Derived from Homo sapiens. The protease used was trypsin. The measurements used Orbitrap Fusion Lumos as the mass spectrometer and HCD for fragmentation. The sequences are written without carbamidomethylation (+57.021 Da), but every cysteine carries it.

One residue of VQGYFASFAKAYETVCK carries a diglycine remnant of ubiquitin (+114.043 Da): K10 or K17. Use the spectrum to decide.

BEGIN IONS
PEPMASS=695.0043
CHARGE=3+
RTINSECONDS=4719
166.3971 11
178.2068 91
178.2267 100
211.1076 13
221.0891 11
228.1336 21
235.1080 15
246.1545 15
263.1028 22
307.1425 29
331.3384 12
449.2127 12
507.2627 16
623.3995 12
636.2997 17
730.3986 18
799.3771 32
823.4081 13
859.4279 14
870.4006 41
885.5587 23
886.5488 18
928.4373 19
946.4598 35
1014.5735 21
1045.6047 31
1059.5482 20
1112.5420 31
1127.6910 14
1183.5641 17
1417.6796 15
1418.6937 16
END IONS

Take y(2) at 307.1425, y(6) at 799.3771 and y(7) at 870.4006: this evidence fits K10 and not K17. The modification lies on K10, hence VQGYFASFAK(gg)AYETVCK.

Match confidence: 99%
Fragment annotation: 307.1425 y(2) +CK; 507.2627 y(4) +TV; 636.2997 y(5) +E; 799.3771 y(6) +Y; 870.4006 y(7) +A; 1112.5420 y(8) +K(gg); 1183.5641 y(9) +A; 1417.6796 y(11) +SF; 928.4373 y(15)^2; 228.1336 b(2) +VQ; 211.1076 b(2)-17; 1418.6937 y(11) M+1